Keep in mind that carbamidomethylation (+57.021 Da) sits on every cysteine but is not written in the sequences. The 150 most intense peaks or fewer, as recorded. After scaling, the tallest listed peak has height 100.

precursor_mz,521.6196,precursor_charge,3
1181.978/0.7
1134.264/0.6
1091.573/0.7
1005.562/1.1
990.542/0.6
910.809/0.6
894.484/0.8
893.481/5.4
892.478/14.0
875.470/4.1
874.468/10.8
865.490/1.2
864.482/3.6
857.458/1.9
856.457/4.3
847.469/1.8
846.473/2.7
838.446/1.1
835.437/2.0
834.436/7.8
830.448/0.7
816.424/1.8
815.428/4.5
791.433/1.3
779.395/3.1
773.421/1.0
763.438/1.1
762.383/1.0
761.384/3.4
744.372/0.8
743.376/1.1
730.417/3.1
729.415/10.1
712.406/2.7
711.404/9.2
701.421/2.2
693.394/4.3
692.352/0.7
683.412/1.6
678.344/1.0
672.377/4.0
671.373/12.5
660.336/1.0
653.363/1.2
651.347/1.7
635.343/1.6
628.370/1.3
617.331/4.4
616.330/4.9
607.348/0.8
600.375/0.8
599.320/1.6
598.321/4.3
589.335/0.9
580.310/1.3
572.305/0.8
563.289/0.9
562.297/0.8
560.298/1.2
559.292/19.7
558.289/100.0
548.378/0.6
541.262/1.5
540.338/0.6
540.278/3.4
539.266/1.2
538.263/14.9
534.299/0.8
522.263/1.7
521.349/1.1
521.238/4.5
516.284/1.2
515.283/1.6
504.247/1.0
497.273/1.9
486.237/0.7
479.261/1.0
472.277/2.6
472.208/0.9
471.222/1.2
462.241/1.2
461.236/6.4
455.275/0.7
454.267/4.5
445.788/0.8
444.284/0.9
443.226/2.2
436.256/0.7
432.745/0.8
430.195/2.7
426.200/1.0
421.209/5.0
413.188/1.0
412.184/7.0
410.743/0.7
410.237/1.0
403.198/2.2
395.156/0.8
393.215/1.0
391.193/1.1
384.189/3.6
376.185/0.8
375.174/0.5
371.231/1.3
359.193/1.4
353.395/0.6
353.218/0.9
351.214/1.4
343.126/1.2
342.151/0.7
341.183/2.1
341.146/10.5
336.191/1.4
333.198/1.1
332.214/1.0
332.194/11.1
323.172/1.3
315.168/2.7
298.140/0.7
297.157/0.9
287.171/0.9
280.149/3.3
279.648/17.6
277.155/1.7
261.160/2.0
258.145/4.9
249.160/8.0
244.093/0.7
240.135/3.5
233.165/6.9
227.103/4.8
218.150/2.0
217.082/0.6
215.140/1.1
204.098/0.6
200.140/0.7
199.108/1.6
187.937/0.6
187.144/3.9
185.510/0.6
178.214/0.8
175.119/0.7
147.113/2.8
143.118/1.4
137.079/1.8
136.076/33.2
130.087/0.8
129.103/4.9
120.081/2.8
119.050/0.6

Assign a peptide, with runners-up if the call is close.
[+42.0106]-SKTISGLYIPENAK (near certain, 99%)

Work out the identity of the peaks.
129.103: y1-H2O
130.087: y1-NH3
136.076: imm. Y
137.079: imm. Y isotope
147.113: y1
187.144: internal TI-CO
199.108: internal PE-CO
200.140: y2-H2O
215.140: internal TI
218.150: y2
227.103: internal PE
240.135: b2-H2O
244.093: internal EN
249.160: internal LY-CO
258.145: b2
277.155: internal LY
279.648: y5^2+
280.149: y5^2+ isotope
315.168: y3-NH3
332.194: y3
333.198: y3 isotope
336.191: y6^2+
341.146: internal PEN
341.183: b3-H2O
342.151: internal PEN isotope
359.193: b3
371.231: internal ISGL
412.184: internal PENA
413.188: internal PENA isotope
421.209: internal SGLY
443.226: y4-H2O
444.284: a4
454.267: b4-H2O
455.275: b4-H2O isotope
461.236: y4
462.241: y4 isotope
472.277: b4
540.278: y5-H2O
541.262: y5-NH3
558.289: y5
559.292: y5 isotope
560.298: y5 2nd isotope
598.321: b6-H2O
599.320: b6-H2O isotope
616.330: b6
653.363: y12^2+
671.373: y6
672.377: y6 isotope
701.421: a7
711.404: b7-H2O
712.406: b7-H2O isotope
729.415: b7
730.417: b7 isotope
834.436: y7
835.437: y7 isotope
864.482: a8
865.490: a8 isotope
874.468: b8-H2O
875.470: b8-H2O isotope
892.478: b8
893.481: b8 isotope
894.484: b8 2nd isotope
1005.562: b9
1091.573: y10

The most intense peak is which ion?
m/z 558.289 corresponds to y5, i.e. the last 5 residues (PENAK), charge 1+.

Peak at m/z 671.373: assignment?
Peak at m/z 671.373, assigned y6: the last 6 residues (IPENAK), charge 1+.